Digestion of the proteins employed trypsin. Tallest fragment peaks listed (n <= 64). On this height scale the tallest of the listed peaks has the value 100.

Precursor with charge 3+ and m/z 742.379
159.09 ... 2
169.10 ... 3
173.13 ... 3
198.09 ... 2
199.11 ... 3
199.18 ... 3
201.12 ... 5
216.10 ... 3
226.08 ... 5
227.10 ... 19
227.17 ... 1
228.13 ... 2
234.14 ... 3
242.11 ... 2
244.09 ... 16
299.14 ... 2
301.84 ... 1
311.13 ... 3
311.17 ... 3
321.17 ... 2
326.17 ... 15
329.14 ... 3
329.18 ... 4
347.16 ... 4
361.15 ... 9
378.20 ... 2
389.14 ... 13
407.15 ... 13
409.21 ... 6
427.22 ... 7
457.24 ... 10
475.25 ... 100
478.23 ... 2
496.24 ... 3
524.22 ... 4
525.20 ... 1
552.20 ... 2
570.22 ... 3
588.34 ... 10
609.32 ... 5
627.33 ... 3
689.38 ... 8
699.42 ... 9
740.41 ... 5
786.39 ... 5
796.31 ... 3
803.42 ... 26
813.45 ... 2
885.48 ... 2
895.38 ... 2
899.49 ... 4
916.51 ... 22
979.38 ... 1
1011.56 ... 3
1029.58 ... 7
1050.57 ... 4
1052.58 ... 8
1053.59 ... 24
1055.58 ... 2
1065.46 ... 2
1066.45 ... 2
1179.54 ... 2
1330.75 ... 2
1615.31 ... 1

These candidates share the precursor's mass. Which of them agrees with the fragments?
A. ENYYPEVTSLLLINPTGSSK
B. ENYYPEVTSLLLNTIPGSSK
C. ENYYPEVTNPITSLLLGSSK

B fits best. Matched b and y fragment ions: 12 for A, 15 for B and 9 for C.

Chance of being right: 0.90
Marked peaks:
  475.25 y5
  803.42 y8
  916.51 y9
  227.10 int(PE)
  244.09 b2
  326.17 int(PEV)
  389.14 b3-H2O
  407.15 b3
  588.34 y6
  457.24 y5-H2O
  689.38 y7
  1029.58 y10
  427.22 int(PEVT)
  226.08 b2-H2O
  786.39 y8-NH3
  201.12 int(VT)
  329.18 int(LNT)
  899.49 y9-NH3
  173.13 int(VT-CO)
  311.17 int(LNT-H2O)
  216.10 a2
  199.18 int(LL-CO)
  234.14 y2
  570.22 b4
  796.31 b6
  199.11 int(PE-CO)
  329.14 int(PGSS)
  627.33 int(PEVTSL)
  895.38 b7
  1065.46 b9-H2O
  321.17 y3
  228.13 int(LN)
  1330.75 y13
  242.11 int(PGS)
  552.20 b4-H2O
  378.20 y4
  1066.45 b9-NH3
  227.17 int(LL)